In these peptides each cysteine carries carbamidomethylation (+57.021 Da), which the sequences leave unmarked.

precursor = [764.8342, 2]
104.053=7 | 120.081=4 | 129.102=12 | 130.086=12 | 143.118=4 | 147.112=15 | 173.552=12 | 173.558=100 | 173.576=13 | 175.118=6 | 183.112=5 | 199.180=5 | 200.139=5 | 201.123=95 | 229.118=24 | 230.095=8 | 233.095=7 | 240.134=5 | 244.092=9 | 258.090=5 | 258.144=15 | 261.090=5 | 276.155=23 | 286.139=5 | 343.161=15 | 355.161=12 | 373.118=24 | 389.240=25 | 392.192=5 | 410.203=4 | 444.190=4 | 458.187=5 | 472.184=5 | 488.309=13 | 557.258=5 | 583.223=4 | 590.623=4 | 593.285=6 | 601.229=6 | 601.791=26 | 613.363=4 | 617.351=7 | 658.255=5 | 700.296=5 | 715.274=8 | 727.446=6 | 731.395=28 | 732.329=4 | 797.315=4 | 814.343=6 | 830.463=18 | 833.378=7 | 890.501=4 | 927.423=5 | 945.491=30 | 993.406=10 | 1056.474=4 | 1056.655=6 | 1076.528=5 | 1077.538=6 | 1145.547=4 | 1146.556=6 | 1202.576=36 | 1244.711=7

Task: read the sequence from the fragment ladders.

Given a precursor m/z of 764.8342 and a charge of 2+, the neutral mass equals 1527.654 Da.

The y series goes from the C-terminus, and its starting value is water plus a proton (19.018):
y1 147.112: +128.094 = K
y2 276.155: +129.043 = E
y3 389.240: +113.085 = L/I
y4 488.309: +99.069 = V
y5 617.351: +129.042 = E
y6 731.395: +114.044 = N
y7 830.463: +99.068 = V
y8 945.491: +115.028 = D
y9 1076.528: +131.037 = M
Taking the last y ion from MH+ leaves 452.13 = residues left unassigned

b series from the N-terminal end, starting value H+ (1.007):
b2 229.118: +228.111 = perhaps D + L/I, or E + V, or M + P (order unknown)
b3 286.139: +57.021 = G

b 286.139 plus y 1076.528 differs from the neutral mass plus two protons by 167.00 = S(+79.97)

Together the steps give (228.111 Da)GS[Phospho]MDVNEVLEK, with each open stretch written as its mass. Any L could be I.

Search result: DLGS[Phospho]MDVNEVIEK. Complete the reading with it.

228.111 = DL (calculated 228.111)
The peptide's calculated mass is 1527.653 Da.

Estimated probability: 99%
Fragment ions:
* 104.053 = imm. M
* 129.102 = y1-H2O
* 130.086 = y1-NH3
* 147.112 = y1
* 201.123 = a2
* 229.118 = b2
* 244.092 = internal NE
* 258.144 = a3
* 276.155 = y2
* 286.139 = b3
* 343.161 = internal VNE
* 355.161 = b4-H3PO4
* 389.240 = y3
* 458.187 = internal DVNE
* 488.309 = y4
* 601.229 = b6-H3PO4
* 601.791 = y11-H3PO4^2
* 617.351 = y5
* 700.296 = b7-H3PO4
* 731.395 = y6
* 814.343 = b8-H3PO4
* 830.463 = y7
* 945.491 = y8
* 1076.528 = y9
* 1077.538 = y9 13C
* 1145.547 = y10-H3PO4
* 1202.576 = y11-H3PO4